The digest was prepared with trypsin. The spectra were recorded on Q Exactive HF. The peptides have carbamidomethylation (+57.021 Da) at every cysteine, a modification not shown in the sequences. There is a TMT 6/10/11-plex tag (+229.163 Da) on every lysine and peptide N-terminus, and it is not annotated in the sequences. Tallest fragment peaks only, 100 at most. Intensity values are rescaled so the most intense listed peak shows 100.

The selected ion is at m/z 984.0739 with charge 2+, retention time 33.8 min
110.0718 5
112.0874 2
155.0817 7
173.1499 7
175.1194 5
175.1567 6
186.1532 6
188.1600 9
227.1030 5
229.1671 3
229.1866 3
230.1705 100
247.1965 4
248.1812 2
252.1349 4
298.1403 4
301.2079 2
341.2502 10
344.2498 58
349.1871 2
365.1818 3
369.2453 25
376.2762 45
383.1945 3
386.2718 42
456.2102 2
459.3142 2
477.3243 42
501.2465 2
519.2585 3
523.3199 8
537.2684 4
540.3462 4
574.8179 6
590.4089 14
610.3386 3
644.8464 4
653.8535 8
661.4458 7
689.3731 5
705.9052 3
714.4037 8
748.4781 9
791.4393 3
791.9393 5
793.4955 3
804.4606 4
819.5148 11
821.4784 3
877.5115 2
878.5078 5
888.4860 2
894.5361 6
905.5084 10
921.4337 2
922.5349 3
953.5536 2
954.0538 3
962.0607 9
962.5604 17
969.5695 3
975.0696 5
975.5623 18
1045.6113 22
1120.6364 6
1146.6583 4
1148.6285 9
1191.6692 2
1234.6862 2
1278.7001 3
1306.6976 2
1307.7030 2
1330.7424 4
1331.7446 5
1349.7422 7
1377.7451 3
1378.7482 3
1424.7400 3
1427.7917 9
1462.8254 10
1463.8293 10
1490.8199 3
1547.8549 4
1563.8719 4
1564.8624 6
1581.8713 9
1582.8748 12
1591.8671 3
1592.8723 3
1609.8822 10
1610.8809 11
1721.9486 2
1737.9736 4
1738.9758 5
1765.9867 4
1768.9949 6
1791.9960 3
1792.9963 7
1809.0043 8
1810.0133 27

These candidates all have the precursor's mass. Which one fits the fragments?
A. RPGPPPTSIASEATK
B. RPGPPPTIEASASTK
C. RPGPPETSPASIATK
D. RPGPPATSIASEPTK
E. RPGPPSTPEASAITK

RPGPPSTPEASAITK, candidate E.

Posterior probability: 99%
Annotated peaks: 230.1705 -> intact tag, 376.2762 -> y1, 477.3243 -> y2, 386.2718 -> b1, 1045.6113 -> y8, 975.5623 -> prec-NH3²⁺, 590.4089 -> y3, 1582.8748 -> y14 13C, 819.5148 -> y6, 1463.8293 -> a13 13C, 1462.8254 -> a13, 905.5084 -> b7-NH3, 1148.6285 -> b9, 1581.8713 -> y14, 748.4781 -> y5, 1427.7917 -> y12, 714.4037 -> y12²⁺, 523.3199 -> b3-NH3, 653.8535 -> b11²⁺, 661.4458 -> y4, 1349.7422 -> a12, 155.0817 -> int. PG, 894.5361 -> a7, 1120.6364 -> a9, 1564.8624 -> y14-H2O 13C, 574.8179 -> b9²⁺, 689.3731 -> b12²⁺, 227.1030 -> int. PE, 975.0696 -> prec-H2O²⁺, 1331.7446 -> y11 13C, 791.9393 -> y14²⁺ 13C, 1563.8719 -> y14-H2O, 804.4606 -> b6-NH3, 540.3462 -> b3, 1146.6583 -> y9, 1330.7424 -> y11, 298.1403 -> int. PEA, 252.1349 -> int. PGP, 644.8464 -> b11-H2O²⁺, 537.2684 -> int. PGPPST, 1378.7482 -> b12 13C, 1592.8723 -> b14 13C, 383.1945 -> int. PPST, 610.3386 -> b10²⁺, 821.4784 -> b6, 1377.7451 -> b12, 922.5349 -> b7, 791.4393 -> y14²⁺, 1591.8671 -> b14, 1490.8199 -> b13, 1278.7001 -> a11, 349.1871 -> int. PGPP, 112.0874 -> immonium R-NH3, 456.2102 -> int. PEASA, 1307.7030 -> b11 13C, 459.3142 -> y2-H2O, 1306.6976 -> b11